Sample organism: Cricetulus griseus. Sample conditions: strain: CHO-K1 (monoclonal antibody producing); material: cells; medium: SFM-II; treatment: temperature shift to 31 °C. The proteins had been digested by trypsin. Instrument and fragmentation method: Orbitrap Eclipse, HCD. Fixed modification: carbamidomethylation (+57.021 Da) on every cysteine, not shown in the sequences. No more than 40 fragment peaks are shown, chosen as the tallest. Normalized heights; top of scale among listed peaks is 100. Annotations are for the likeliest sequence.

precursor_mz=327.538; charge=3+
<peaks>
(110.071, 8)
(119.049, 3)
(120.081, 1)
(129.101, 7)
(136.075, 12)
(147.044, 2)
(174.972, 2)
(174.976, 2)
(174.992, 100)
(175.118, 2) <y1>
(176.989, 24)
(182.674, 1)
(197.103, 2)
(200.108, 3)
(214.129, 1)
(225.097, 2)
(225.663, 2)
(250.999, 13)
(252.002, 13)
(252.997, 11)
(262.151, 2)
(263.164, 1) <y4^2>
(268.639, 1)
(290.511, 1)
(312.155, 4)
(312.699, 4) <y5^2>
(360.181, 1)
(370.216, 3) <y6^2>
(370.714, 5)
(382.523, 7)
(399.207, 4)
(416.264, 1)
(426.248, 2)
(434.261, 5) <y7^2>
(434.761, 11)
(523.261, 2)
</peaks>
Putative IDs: {"IKDVPRPR": "90%"}
Monoisotopic mass: 979.5927 Da | Share of listed intensity explained: 5% | Bonds covered: 5 of 7 | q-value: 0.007